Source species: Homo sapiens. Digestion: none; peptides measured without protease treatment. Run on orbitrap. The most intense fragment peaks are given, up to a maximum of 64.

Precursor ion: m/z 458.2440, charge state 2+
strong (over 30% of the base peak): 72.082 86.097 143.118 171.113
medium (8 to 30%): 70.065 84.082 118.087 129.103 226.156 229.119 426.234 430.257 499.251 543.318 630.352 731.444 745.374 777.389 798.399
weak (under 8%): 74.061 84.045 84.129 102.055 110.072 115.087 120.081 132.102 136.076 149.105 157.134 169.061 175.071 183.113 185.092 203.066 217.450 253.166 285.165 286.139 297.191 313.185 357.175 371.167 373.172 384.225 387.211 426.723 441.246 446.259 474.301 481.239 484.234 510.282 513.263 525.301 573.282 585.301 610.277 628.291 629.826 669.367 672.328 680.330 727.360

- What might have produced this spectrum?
  GLDSPKAEV
Confidence in the match: very strong

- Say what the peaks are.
  70.065 immonium P
72.082 immonium V
84.045 immonium E-H2O
84.082 immonium K-NH3
86.097 immonium L/I
102.055 immonium E
118.087 y1
143.118 a2
171.113 b2
175.071 int. DS-CO
185.092 int. SP
203.066 int. DS
226.156 int. PK
229.119 y2-H2O
286.139 b3
297.191 int. PKA
313.185 int. SPK
373.172 b4
384.225 int. SPKA
426.234 int. PKAE
446.259 y4
525.301 y5-H2O
543.318 y5
630.352 y6
669.367 b7
727.360 y7-H2O
745.374 y7
798.399 b8